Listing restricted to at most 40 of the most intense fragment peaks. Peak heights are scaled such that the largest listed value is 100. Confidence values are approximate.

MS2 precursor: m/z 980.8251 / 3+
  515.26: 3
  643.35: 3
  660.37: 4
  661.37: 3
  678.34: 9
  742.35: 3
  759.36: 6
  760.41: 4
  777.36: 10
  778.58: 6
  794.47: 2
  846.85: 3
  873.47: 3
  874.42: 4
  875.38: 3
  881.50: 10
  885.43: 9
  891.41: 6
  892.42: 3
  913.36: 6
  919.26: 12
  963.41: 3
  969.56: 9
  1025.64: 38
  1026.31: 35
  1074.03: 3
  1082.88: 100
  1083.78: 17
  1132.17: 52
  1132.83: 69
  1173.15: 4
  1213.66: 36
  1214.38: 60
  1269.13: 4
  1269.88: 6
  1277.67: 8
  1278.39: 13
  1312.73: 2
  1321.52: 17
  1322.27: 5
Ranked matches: {"GELSQYVNPAINVAIEDGHVTLTENEK": "90%"}
Mods: none
Elemental formula: C127H202N34O46
Monoisotopic mass: 2939.4512 Da
Bond coverage: 8 of 26
From protein: Large ribosomal subunit protein uL6 (rplF, Q8A491)
Species: Bacteroides thetaiotaomicron
Measured neutral mass: 2939.453 Da
Order taken from the database: G1-E2, P9-I11, N12-K27
Fragment annotation: y16²⁺ 885.43 | y19²⁺ 1025.64 | y20²⁺ 1082.88 | y21²⁺ 1132.17 | y22²⁺ 1213.66 | y23²⁺ 1277.67 | y24²⁺ 1321.52 | y24³⁺ 881.50 | y25³⁺ 919.26 | b5 515.26 | b6 678.34 | b7 777.36 | b8 891.41 | b6-H2O 660.37 | b7-H2O 759.36 | b8-H2O 873.47 | b8-NH3 874.42 | b8 iso1 892.42

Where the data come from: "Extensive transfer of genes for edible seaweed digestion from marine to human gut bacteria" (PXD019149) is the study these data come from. The sample was obtained from Bacteroides thetaiotaomicron. Conditions of this sample: strain: 3731. The protein sample was treated with trypsin for digestion. Fragment spectra were generated by CID and measured on LTQ Orbitrap Classic. MS2 resolution: low (0.5 m/z tolerance).